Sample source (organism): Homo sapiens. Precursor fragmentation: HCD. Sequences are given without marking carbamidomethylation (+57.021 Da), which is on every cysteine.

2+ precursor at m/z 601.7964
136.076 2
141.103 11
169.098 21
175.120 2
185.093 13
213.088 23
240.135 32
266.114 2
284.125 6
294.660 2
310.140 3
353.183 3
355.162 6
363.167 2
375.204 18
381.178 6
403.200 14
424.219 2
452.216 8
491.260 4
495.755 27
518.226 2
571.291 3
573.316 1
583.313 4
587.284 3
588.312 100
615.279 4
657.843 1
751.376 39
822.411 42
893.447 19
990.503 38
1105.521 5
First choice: PDPAAYPSTAGR
Estimated probability: 0.99
Other possibilities: n/a
Elemental formula: C52H79N15O18 | Explained intensity: 94% | Protein match: C-Jun-amino-terminal kinase-interacting protein 1 (MAPK8IP1, Q9UQF2) | Protein positions: 313-324 | Order not shown by the fragments: S8-G11
Peaks accounted for: y1 +R (175.120); y5 (491.260); y6 +P (588.312); y6(2+) (294.660); y7 +Y (751.376); y8 +A (822.411); y9 +A (893.447); y10 +P (990.503); y10(2+) (495.755); y11 +D (1105.521); b2 +PD (213.088); b3 +P (310.140); b4 +A (381.178); b5 +A (452.216); b6 +Y (615.279); y6-NH3 (571.291); y8-NH3(2+) (403.200); b4-H2O (363.167); a2 (185.093); a4 (353.183); a5 (424.219); a6 (587.284); internal PA-CO (141.103); internal PA (169.098); internal PAA (240.135); internal DPA (284.125); internal DPAA (355.162); imm. Y (136.076)